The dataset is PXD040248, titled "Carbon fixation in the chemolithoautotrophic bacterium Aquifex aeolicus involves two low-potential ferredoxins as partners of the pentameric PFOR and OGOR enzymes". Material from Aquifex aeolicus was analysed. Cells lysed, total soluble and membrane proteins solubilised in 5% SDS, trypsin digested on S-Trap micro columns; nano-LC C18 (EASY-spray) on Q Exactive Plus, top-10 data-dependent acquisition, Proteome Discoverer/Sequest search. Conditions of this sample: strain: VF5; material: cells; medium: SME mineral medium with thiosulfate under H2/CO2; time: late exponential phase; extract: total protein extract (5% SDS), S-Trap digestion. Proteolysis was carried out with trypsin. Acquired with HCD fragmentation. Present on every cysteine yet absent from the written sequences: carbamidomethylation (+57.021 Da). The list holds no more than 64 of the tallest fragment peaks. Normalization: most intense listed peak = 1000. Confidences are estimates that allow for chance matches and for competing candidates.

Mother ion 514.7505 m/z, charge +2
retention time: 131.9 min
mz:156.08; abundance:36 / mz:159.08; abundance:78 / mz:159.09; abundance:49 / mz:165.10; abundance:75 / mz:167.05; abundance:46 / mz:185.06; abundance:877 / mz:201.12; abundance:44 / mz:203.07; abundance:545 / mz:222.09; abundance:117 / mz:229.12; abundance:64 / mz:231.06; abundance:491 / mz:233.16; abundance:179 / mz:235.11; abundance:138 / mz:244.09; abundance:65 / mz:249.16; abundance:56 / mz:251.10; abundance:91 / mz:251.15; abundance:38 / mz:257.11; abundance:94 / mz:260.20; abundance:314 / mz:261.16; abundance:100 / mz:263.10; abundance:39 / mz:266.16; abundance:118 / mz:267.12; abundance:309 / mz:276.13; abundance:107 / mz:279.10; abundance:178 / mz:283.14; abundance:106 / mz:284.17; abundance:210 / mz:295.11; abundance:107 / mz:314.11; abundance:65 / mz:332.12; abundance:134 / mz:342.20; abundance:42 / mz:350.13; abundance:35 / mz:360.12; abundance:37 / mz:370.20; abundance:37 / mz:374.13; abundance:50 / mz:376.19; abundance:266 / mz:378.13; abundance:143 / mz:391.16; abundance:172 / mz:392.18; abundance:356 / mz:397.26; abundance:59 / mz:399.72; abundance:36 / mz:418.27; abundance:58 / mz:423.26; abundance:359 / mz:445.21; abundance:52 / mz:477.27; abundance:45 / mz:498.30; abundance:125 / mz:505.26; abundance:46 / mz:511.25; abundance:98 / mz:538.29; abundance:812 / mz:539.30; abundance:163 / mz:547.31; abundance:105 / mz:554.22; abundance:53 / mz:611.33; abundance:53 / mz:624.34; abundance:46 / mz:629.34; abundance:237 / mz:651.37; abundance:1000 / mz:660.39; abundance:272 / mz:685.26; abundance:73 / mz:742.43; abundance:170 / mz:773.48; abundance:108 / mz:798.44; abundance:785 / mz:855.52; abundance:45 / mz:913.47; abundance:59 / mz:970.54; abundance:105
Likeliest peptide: DDFLDYLK
Confidence in the match: 0.99
Other candidates: none
Chemical formula: C48H69N9O16
Precursor error: +0.2 ppm
Intensity explained: 56%
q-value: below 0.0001
Protein: Nicotinate phosphoribosyltransferase (aq_1056, O67155)
Residues: 77-84
Species: Aquifex aeolicus
Observed mass: 1027.486 Da
Order not shown by the fragments: L7-K8
Ions assigned:
- 651.37: y5
- 538.29: y4
- 798.44: y6
- 203.07: a2
- 231.06: b2
- 423.26: y3
- 392.18: internal LDY
- 260.20: y2
- 376.19: internal DFL
- 233.16: internal FL-CO
- 279.10: internal DY
- 378.13: b3
- 235.11: internal DF-CO
- 261.16: internal FL
- 251.10: internal DY-CO
- 229.12: internal LD
- 913.47: y7
- 505.26: internal LDYL
- 201.12: internal LD-CO
- 263.10: internal DF
- 360.12: b3-H2O
- 399.72: y6^2
- 350.13: a3
Likely also present: MYFQDIIMTLHK [z=3] - y2 284.17, b2 295.11, y3 397.26, y4 498.30, y5 629.34, b5 685.26, y6 742.43, y8 970.54